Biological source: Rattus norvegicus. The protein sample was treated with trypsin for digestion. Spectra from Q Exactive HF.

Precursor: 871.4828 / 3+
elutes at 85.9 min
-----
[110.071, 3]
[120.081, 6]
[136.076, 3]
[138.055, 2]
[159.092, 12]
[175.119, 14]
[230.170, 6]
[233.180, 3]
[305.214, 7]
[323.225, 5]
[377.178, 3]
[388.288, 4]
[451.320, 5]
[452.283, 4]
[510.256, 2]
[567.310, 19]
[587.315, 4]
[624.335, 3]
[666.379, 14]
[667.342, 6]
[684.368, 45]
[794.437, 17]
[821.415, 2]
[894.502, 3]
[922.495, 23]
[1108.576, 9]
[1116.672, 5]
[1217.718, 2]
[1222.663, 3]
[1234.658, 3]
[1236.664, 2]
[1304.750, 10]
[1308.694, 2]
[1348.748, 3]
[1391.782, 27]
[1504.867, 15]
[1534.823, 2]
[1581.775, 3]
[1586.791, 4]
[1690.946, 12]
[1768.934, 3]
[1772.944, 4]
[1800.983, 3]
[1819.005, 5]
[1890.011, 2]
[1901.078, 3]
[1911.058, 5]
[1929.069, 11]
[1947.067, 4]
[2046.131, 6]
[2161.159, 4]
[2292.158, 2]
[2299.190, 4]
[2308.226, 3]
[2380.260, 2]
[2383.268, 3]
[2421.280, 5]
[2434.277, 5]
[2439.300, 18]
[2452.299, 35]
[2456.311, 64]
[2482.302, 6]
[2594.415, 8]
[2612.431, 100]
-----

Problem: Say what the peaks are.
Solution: y1 +R (175.119), y3 +SD (377.178), y5 +PL (587.315), y6 +P (684.368), y7 +K(tmtpro) (1116.672), y8 +T (1217.718), y9 +S (1304.750), y10 +S (1391.782), y11 +L (1504.867), y12 +W (1690.946), y13 +Q (1819.005), y14 +Q (1947.067), y15 +V (2046.131), y16 +D (2161.159), b1 +(tmtpro)-F (452.283), b2 +D (567.310), b3 +V (666.379), b4 +Q (794.437), b5 +Q (922.495), b6 +W (1108.576), b8 +LS (1308.694), b11 +STK(tmtpro) (1929.069), y6-NH3 (667.342), y13-H2O (1800.983), b11-H2O (1911.058), b16-NH3 (2421.280), a5 (894.502), a11 (1901.078), precursor (2612.431), internal PPLSD (510.256), immonium F (120.081), immonium W (159.092), intact tag (305.214)

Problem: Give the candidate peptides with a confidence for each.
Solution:
  (tmtpro)-FDVQQWLSSTK(tmtpro)PPLSDR (confidence 0.99)

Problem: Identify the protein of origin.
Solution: Ectopic P-granules 5 autophagy tethering factor (Epg5, A0A0G2JZ84), residues 1765 to 1781.

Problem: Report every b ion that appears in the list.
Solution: b1, b2, b3, b4, b5, b6, b8 and b11.

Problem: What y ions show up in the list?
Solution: y1, y3, y5, y6, y7, y8, y9, y10, y11, y12, y13, y14, y15 and y16.

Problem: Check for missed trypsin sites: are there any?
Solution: The peptide contains none.